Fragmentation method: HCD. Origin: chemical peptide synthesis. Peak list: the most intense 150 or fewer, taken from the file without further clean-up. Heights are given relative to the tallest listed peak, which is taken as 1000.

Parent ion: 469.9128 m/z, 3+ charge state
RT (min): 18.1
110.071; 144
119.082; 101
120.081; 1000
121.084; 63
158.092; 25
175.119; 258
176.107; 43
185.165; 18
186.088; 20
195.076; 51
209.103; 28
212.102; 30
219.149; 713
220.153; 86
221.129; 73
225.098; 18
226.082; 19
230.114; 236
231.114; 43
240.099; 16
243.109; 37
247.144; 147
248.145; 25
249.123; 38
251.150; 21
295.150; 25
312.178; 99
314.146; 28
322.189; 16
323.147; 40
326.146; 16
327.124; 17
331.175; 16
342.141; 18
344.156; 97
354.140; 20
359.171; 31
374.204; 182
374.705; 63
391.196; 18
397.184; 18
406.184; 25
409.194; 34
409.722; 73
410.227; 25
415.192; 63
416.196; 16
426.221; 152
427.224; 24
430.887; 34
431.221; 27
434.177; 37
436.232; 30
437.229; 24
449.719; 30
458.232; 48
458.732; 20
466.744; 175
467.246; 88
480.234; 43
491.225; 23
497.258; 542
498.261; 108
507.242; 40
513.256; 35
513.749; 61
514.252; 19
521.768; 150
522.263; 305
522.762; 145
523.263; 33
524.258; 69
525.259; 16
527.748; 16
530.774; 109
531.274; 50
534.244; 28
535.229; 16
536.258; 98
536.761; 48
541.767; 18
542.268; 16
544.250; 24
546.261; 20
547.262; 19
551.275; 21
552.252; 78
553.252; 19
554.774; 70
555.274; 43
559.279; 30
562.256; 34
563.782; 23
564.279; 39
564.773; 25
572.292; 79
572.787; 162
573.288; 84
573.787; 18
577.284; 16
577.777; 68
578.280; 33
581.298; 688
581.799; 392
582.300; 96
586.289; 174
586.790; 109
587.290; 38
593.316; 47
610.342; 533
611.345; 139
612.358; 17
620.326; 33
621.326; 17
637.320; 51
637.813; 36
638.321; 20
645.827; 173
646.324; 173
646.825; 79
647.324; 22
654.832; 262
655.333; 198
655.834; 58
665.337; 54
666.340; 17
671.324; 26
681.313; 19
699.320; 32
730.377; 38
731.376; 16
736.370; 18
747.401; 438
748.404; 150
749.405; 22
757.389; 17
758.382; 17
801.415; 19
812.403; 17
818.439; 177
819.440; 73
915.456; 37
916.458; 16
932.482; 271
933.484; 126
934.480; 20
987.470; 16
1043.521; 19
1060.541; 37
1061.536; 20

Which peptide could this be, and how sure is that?
VFTQNAHLANHR
Confidence: 99%

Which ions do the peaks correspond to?
immonium H (110.071) | immonium F (120.081) | immonium F isotope (121.084) | y1-NH3 (158.092) | y1 (175.119) | int. NA (186.088) | int. AH (209.103) | int. TQ-H2O (212.102) | a2 (219.149) | a2 isotope (220.153) | int. FT-CO (221.129) | int. TQ (230.114) | int. FT-H2O (231.114) | int. QN (243.109) | b2 (247.144) | b2 isotope (248.145) | int. FT (249.123) | int. HL (251.150) | y2-NH3 (295.150) | y2 (312.178) | int. QNA (314.146) | int. AHL (322.189) | int. NAH (323.147) | int. TQN-H2O (326.146) | int. TQN (344.156) | y6^2+ (374.204) | y6^2+ isotope (374.705) | y3-NH3 (409.194) | y7^2+ (409.722) | y7^2+ isotope (410.227) | int. TQNA (415.192) | int. TQNA isotope (416.196) | y3 (426.221) | y3 isotope (427.224) | int. NAHL (436.232) | y8^2+ (466.744) | y8^2+ isotope (467.246) | y4-NH3 (480.234) | int. FTQN (491.225) | y4 (497.258) | y4 isotope (498.261) | y9-NH3^2+ (522.263) | y9-NH3^2+ isotope (522.762) | y9-NH3^2+ 2nd isotope (523.263) | y9^2+ (530.774) | y9^2+ isotope (531.274) | y10-NH3^2+ (572.787) | y10-NH3^2+ isotope (573.288) | y10-NH3^2+ 2nd isotope (573.787) | y10^2+ (581.298) | y10^2+ isotope (581.799) | y10^2+ 2nd isotope (582.300) | y5-NH3 (593.316) | y5 (610.342) | y5 isotope (611.345) | y11-H2O^2+ (645.827) | y11-H2O^2+ isotope (646.324) | y11-H2O^2+ 2nd isotope (646.825) | y11-H2O^2+ 3rd isotope (647.324) | y11^2+ (654.832) | y11^2+ isotope (655.333) | y11^2+ 2nd isotope (655.834) | y6-NH3 (730.377) | y6-NH3 isotope (731.376) | y6 (747.401) | y6 isotope (748.404) | y6 2nd isotope (749.405) | y7-NH3 (801.415) | y7 (818.439) | y7 isotope (819.440) | y8-NH3 (915.456) | y8-NH3 isotope (916.458) | y8 (932.482) | y8 isotope (933.484) | y8 2nd isotope (934.480) | y9-NH3 (1043.521) | y9 (1060.541) | y9 isotope (1061.536)